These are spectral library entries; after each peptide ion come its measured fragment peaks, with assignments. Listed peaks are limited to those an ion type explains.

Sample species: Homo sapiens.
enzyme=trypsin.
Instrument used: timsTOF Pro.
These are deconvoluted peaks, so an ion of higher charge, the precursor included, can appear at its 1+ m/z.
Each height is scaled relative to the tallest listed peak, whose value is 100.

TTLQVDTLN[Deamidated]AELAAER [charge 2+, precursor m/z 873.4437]
MZ=304.161; height=42; ann=y2
MZ=316.183; height=26; ann=b3
MZ=444.245; height=66; ann=b4
MZ=446.228; height=25; ann=y4
MZ=543.314; height=38; ann=b5
MZ=643.329; height=20; ann=y12-NH3²⁺
MZ=688.360; height=21; ann=y6
MZ=715.861; height=20; ann=y13²⁺
MZ=759.397; height=87; ann=b7
MZ=987.521; height=58; ann=y9
MZ=1185.578; height=20; ann=y11-H2O
MZ=1203.595; height=100; ann=y11
MZ=1543.789; height=33; ann=y14
ID confidence: fairly confident

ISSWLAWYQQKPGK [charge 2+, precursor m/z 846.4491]
MZ=270.144; height=56; ann=b3-H2O
MZ=301.186; height=46; ann=y3
MZ=385.219; height=29; ann=internal QQK
MZ=387.204; height=19; ann=internal SWL
MZ=429.285; height=59; ann=y4
MZ=456.224; height=43; ann=b4-H2O
MZ=474.229; height=43; ann=b4
MZ=685.401; height=33; ann=y6
MZ=848.464; height=67; ann=y7
MZ=989.488; height=17; ann=b8-H2O
MZ=1034.537; height=45; ann=y8
MZ=1105.576; height=100; ann=y9
MZ=1218.651; height=38; ann=y10
MZ=1263.635; height=18; ann=b10
ID confidence: confident

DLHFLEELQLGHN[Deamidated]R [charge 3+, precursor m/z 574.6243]
MZ=366.173; height=25; ann=b3
MZ=427.202; height=9; ann=y3
MZ=484.226; height=62; ann=y4
MZ=513.244; height=36; ann=b4
MZ=548.769; height=7; ann=y9²⁺
MZ=597.308; height=100; ann=y5
MZ=626.321; height=19; ann=b5
MZ=708.341; height=28; ann=y6-NH3
MZ=725.374; height=30; ann=y6
MZ=755.371; height=21; ann=b6
MZ=838.450; height=11; ann=y7
MZ=884.420; height=71; ann=b7
MZ=997.503; height=14; ann=b8
MZ=1125.557; height=13; ann=b9
MZ=1339.663; height=9; ann=y11-NH3
MZ=1356.691; height=51; ann=y11
MZ=1493.744; height=43; ann=y12
MZ=1606.825; height=14; ann=y13
ID confidence: fairly confident

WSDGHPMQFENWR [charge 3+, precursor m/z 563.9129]
MZ=302.647; height=8; ann=y4²⁺
MZ=357.158; height=6; ann=internal PMQ
MZ=475.239; height=11; ann=y3
MZ=583.229; height=9; ann=b5
MZ=608.254; height=6; ann=b10²⁺
MZ=651.305; height=16; ann=y10²⁺
MZ=708.811; height=31; ann=y11²⁺
MZ=751.353; height=14; ann=y5
MZ=879.415; height=30; ann=y6
MZ=1069.421; height=6; ann=b9-NH3
MZ=1107.510; height=12; ann=y8
MZ=1503.648; height=100; ann=y12
MZ=1689.731; height=40; ann=prec
ID confidence: confident